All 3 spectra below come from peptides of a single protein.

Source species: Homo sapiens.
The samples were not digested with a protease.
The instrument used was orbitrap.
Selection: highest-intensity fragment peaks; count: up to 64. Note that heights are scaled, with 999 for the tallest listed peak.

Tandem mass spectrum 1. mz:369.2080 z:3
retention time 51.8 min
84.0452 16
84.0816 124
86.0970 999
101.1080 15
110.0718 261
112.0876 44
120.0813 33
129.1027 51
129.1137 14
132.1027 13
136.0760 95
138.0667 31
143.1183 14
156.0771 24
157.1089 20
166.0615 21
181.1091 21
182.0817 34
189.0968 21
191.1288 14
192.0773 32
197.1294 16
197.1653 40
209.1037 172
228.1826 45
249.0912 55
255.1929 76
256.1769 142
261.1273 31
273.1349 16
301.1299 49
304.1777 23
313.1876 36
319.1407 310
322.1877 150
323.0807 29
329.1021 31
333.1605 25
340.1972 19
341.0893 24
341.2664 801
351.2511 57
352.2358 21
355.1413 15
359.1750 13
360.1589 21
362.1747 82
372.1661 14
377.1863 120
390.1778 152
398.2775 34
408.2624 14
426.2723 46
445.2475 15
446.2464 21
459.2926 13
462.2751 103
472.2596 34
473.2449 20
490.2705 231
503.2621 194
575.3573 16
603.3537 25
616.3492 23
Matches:
- KTM[Oxidation]LLIAHY | 0.99
Fragment assignments: 86.0970: Imm-L/I; 319.1407: y2; 110.0718: Imm-H; 490.2705: b4; 503.2621: y4; 209.1037: int(AH); 390.1778: y3; 322.1877: int(IAH); 84.0816: Imm-K-NH3; 377.1863: b3; 462.2751: a4; 136.0760: Imm-Y; 362.1747: int(TM[Oxidation]L); 249.0912: int(TM[Oxidation]); 301.1299: y2-H2O; 426.2723: b4-CH4SO; 313.1876: b3-CH4SO; 472.2596: b4-H2O; 182.0817: y1; 261.1273: int(M[Oxidation]L); 603.3537: b5; 616.3492: y5; 181.1091: int(AH-CO); 189.0968: b3++; 360.1589: b3-NH3; 473.2449: b4-NH3; 575.3573: a5; 101.1080: a1; 372.1661: y3-H2O; 359.1750: b3-H2O

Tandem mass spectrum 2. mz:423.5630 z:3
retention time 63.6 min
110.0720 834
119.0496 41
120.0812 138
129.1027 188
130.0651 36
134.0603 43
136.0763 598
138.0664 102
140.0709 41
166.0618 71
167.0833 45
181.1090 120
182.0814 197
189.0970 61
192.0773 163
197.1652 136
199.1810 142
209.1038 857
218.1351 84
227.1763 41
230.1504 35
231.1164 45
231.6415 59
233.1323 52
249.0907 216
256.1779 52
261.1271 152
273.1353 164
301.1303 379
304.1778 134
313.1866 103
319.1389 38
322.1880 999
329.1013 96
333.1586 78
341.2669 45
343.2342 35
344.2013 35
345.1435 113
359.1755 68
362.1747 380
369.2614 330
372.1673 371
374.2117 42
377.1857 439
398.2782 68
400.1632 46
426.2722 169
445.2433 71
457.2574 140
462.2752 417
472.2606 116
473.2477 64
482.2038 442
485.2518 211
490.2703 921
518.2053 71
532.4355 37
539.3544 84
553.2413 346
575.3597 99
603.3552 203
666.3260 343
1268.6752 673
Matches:
- KTM[Oxidation]LLIAHYY | 0.99
Fragment assignments: 322.1880: int(IAH); 490.2703: b4; 110.0720: Imm-H; 1268.6752: p; 136.0763: Imm-Y; 482.2038: y3; 377.1857: b3; 462.2752: a4; 362.1747: int(TM[Oxidation]L); 372.1673: int(AHY); 553.2413: y4; 666.3260: y5; 485.2518: int(IAHY); 603.3552: b5; 182.0814: y1; 426.2722: b4-CH4SO; 472.2606: b4-H2O; 345.1435: y2; 313.1866: b3-CH4SO; 575.3597: a5; 539.3544: b5-CH4SO; 359.1755: b3-H2O; 473.2477: b4-NH3; 189.0970: b3++; 374.2117: int(M[Oxidation]LL); 230.1504: b2

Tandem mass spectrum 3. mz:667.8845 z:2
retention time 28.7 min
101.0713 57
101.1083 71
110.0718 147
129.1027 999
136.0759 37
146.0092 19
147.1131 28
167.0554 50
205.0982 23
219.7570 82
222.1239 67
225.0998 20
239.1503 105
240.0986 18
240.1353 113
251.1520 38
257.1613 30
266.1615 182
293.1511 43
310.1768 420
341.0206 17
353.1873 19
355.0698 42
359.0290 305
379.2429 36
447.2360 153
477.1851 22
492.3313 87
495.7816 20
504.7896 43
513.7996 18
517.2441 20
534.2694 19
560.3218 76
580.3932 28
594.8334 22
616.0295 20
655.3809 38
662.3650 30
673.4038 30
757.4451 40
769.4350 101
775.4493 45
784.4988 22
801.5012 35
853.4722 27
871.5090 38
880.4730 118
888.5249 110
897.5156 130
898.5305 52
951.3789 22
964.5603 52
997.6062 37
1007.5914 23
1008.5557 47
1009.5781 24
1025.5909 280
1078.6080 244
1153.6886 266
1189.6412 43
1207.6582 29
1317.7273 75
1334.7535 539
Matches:
- KQNYKILHKY | 0.99
Fragment assignments: 1334.7535: p; 310.1768: y2; 1025.5909: b8; 1153.6886: b9; 1078.6080: y8; 266.1615: int(HK); 447.2360: y3; 110.0718: Imm-H; 240.1353: b2-NH3; 888.5249: b7; 239.1503: b2-H2O; 492.3313: int(KILH); 560.3218: y4; 101.1083: a1; 101.0713: Imm-Q; 964.5603: y7; 775.4493: b6; 293.1511: y2-NH3; 504.7896: b8-NH3++; 1189.6412: y9-NH3; 757.4451: b6-H2O; 251.1520: int(LH); 871.5090: b7-NH3; 136.0759: Imm-Y; 801.5012: y6; 673.4038: y5; 662.3650: b5; 257.1613: b2; 517.2441: b4-NH3; 534.2694: b4

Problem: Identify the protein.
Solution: Intraflagellar transport protein 172 homolog (IFT172, Q9UG01).